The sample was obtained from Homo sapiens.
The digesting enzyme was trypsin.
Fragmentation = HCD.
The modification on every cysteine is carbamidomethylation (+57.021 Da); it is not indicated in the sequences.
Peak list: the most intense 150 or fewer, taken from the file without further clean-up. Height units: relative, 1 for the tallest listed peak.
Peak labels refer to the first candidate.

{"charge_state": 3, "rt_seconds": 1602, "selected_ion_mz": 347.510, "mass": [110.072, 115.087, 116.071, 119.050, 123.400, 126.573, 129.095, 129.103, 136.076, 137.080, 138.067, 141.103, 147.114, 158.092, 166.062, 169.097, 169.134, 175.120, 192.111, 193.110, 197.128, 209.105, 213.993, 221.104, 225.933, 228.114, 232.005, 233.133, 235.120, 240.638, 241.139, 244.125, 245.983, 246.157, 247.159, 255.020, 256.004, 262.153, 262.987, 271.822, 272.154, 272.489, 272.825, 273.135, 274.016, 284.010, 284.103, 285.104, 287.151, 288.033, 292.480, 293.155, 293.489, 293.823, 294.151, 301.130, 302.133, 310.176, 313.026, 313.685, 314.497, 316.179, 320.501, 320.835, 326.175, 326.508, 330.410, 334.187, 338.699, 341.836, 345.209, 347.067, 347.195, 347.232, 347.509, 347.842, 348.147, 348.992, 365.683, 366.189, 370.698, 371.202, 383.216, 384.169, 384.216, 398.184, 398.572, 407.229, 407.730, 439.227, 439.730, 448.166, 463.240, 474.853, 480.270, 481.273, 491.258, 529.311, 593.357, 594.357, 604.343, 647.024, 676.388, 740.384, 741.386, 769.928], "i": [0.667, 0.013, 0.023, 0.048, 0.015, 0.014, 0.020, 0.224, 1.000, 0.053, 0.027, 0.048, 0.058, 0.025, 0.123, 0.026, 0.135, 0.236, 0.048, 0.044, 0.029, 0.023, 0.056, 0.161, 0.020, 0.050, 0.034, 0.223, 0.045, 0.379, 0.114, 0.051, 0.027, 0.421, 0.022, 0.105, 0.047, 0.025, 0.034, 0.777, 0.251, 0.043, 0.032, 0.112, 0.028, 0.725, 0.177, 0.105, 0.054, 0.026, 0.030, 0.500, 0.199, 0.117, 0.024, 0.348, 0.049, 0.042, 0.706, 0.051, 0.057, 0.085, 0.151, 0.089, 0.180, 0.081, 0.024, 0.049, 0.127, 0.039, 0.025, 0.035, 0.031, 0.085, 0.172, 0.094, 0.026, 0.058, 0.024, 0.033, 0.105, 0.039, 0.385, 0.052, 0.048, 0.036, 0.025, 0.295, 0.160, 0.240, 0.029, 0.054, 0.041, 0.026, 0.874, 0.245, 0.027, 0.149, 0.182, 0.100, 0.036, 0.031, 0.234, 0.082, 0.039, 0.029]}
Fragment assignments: {"175.120": "y1 +R", "246.157": "y2 +A", "383.216": "y3 +H", "192.111": "y3++", "480.270": "y4 +P", "240.638": "y4++", "593.357": "y5 +L", "740.384": "y6 +M[Oxidation]", "370.698": "y6++", "439.227": "y7++ +H", "293.155": "y7+++", "301.130": "b2 +YH", "448.166": "b3 +M[Oxidation]", "398.184": "b6++ +LPH", "158.092": "y1-NH3", "366.189": "y3-NH3", "463.240": "y4-NH3", "676.388": "y6-CH4SO", "338.699": "y6-CH4SO++", "407.229": "y7-CH4SO++", "384.169": "b3-CH4SO", "273.135": "a2", "326.175": "p-CH4SO+++", "341.836": "p-NH3+++", "347.509": "p+++", "209.105": "int. HA", "235.120": "int. PH", "285.104": "int. HM[Oxidation]", "110.072": "imm H", "136.076": "imm Y", "137.080": "imm Y isotope", "241.139": "y4++ isotope", "247.159": "y2 isotope", "293.489": "y7+++ isotope", "293.823": "y7+++ 2nd isotope", "302.133": "b2 isotope", "326.508": "p-CH4SO+++ isotope", "347.842": "p+++ isotope", "371.202": "y6++ isotope", "384.216": "y3 isotope", "407.730": "y7-CH4SO++ isotope", "439.730": "y7++ isotope", "481.273": "y4 isotope", "594.357": "y5 isotope", "741.386": "y6 isotope"}
Putative peptide: YHM[Oxidation]LPHAR - high, 99%
Mods: oxidation on M3; Monoisotopic mass: 1039.5022 Da; Explained intensity: 60%; Source protein: Kelch-like protein 29 (KLHL29, Q96CT2); Order not fixed by the main ion series: none